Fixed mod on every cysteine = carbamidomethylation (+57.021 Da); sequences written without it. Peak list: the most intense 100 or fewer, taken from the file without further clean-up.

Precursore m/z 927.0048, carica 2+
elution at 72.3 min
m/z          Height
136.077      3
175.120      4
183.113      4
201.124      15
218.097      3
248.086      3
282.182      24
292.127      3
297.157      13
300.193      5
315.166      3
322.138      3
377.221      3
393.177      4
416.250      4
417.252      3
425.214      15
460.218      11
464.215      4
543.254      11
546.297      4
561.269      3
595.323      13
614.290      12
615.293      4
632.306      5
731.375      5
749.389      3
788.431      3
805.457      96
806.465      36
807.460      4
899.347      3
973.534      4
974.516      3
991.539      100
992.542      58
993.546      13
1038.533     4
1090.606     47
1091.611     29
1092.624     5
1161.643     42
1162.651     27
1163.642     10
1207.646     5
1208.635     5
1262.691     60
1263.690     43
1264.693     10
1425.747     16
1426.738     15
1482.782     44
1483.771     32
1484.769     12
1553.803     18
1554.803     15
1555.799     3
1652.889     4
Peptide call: ISVAGYTAVWPIGIYSR, very high, 99%
Chemical formula: C88H133N21O23; Calculated monoisotopic mass: 1851.9883 Da; Mass error: +3.6 ppm; Share of listed intensity explained: 81%; Backbone bonds with an ion: 12 of 16; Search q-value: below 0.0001; Source protein: Lipoprotein (BruAb2_0273, Q579H7); Residues whose order the peaks leave open: I1-S2, P11-I12, G13-I14, Y15-S16
Ions assigned:
m/z 136.077: Y immonium
m/z 175.120: y1
m/z 183.113: b2-H2O
m/z 201.124: b2
m/z 282.182: b3-H2O
m/z 292.127: internal-AGY
m/z 300.193: b3
m/z 315.166: internal-SVAG
m/z 322.138: internal-GYT
m/z 393.177: internal-AGYT
m/z 425.214: y3
m/z 595.323: y5
m/z 788.431: y7-NH3
m/z 805.457: y7
m/z 806.465: y7+i
m/z 973.534: y8-H2O
m/z 974.516: y8-NH3
m/z 991.539: y8
m/z 992.542: y8+i
m/z 993.546: y8+2i
m/z 1090.606: y9
m/z 1091.611: y9+i
m/z 1092.624: y9+2i
m/z 1161.643: y10
m/z 1162.651: y10+i
m/z 1262.691: y11
m/z 1263.690: y11+i
m/z 1264.693: y11+2i
m/z 1425.747: y12
m/z 1482.782: y13
m/z 1553.803: y14
m/z 1554.803: y14+i
m/z 1555.799: y14+2i
m/z 1652.889: y15

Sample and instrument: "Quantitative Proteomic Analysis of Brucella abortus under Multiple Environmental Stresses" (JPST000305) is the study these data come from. Source organism: Brucella abortus. The sample: strain: 104-M; material: cells. The sample was digested using trypsin. Acquisition instrument: Q Exactive.